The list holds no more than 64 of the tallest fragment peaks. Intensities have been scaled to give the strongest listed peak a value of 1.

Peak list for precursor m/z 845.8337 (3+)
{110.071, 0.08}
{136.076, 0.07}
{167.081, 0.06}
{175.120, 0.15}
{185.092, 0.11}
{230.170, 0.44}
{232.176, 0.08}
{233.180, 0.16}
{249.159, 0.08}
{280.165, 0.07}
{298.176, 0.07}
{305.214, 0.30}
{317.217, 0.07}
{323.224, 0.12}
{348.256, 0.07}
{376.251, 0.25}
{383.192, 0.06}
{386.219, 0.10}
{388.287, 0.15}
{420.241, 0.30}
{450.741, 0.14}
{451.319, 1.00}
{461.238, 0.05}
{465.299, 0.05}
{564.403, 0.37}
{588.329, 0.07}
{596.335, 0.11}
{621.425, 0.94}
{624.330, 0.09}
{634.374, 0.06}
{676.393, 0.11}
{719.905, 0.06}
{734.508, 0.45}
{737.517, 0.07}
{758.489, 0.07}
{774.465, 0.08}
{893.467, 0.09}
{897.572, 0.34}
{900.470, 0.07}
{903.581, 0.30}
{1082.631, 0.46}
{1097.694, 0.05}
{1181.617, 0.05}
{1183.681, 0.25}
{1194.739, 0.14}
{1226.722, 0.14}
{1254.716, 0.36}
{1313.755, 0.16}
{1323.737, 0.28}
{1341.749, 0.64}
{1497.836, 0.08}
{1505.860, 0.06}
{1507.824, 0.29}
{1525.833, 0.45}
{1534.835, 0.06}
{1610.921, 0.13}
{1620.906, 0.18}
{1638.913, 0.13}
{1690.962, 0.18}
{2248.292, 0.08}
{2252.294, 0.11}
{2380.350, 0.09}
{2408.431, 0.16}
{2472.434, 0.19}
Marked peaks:
451.319 y1
564.403 y2
621.425 y3
734.508 y4
897.572 y5
1097.694 y7
1194.739 y8
737.517 b1
1082.631 b4
1183.681 b5
1254.716 b6
1341.749 b7
719.905 b8++
1525.833 b9
1638.913 b10
1323.737 b7-H2O
1507.824 b9-H2O
1620.906 b10-H2O
1226.722 a6
1313.755 a7
1497.836 a9
1610.921 a10
167.081 internal SP-H2O
185.092 internal SP
280.165 internal PSI-H2O
298.176 internal PSI
461.238 internal PSIY
136.076 imm. Y
305.214 intact tag
Best candidate: (tmtpro)-K(tmtpro)TEDTASPSIYIGLK(tmtpro) - secure
Mods: a TMTpro tag on the N-terminus, a TMTpro tag on K1 and a TMTpro tag on K15 | Error: +0.6 ppm | Share of listed intensity explained: 64% | Backbone bonds with an ion: 12 of 14 | Precursor neutral mass: 2534.479 Da | Order not shown by the fragments: T2-D4

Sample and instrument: Species: Mus musculus. Recorded for this sample: strain: C57BL/6J; genotype: wild type; mixed in run: ages 6, 15, 24 and 30 months. The peptides result from digestion with trypsin. Spectra were acquired on Orbitrap Fusion Lumos.